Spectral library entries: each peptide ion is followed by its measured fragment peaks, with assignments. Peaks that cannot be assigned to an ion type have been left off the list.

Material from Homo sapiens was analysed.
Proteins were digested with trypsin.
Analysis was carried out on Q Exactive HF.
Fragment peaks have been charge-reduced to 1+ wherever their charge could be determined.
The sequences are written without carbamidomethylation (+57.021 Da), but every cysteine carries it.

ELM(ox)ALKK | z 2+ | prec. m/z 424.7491
102.055 = 8.7 a1
129.102 = 89.2 y1-H2O
130.086 = 33.7 y1-NH3
147.113 = 59.7 y1
215.139 = 67.8 a2
225.123 = 13.1 b2-H2O
243.134 = 8.5 b2
257.197 = 10.9 y2-H2O
258.181 = 4.3 y2-NH3
275.207 = 43.3 y2
295.172 = 3.2 y5-NH3++
313.223 = 3.6 int(ALK)
332.164 = 9.8 int(LM(ox)A)
372.158 = 100.0 b3-H2O
388.291 = 21.5 y3
390.169 = 4.1 b3
441.318 = 3.3 y4-H2O
443.196 = 34.8 b4-H2O
459.329 = 58.5 y4
461.206 = 5.8 b4
542.366 = 75.0 y5-CH4SO
606.364 = 83.3 y5
638.387 = 8.6 b6-CH4SO
702.385 = 9.1 b6
719.448 = 24.0 y6
848.490 = 19.7 precursor
Posterior probability: 0.99